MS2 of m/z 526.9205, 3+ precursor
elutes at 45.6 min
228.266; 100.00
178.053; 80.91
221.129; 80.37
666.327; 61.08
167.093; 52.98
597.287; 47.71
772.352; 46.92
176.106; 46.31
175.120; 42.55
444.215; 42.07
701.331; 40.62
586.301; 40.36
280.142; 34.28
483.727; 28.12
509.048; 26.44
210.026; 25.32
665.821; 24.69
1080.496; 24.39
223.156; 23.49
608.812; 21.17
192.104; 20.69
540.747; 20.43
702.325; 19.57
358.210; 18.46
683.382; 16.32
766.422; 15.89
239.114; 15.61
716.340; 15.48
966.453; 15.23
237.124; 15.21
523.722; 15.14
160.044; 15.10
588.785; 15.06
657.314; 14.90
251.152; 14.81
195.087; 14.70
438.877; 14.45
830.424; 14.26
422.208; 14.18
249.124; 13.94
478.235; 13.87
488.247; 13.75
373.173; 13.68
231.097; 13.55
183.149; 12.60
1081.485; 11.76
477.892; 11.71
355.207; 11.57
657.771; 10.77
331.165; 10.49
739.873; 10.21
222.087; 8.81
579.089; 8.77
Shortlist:
  FTHLNH[Carbamidomethyl]ADFTYR (very likely)
Chemical formula: C72H99N21O20
Monoisotopic mass: 1577.7375 Da
Precursor mass error: +1.4 ppm
Share of listed intensity explained: 39%
Cleavages seen: 9 of 11
Residues whose order the peaks leave open: F9-Y11
Fragment matches: 175.120: y1, 221.129: a2, 249.124: b2, 422.208: y3-NH3, 444.215: y10+++, 483.727: y7++, 540.747: y8++, 586.301: y4, 588.785: y9-NH3++, 597.287: y9++, 657.314: y10-NH3++, 665.821: y10++, 701.331: y5, 716.340: y11++, 772.352: y6, 966.453: y7, 1080.496: y8

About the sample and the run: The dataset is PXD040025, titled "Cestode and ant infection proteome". Biological source: Temnothorax nylanderi. Digestion was done with trypsin. For these measurements the instrument was Q Exactive HF and fragmentation was done by HCD.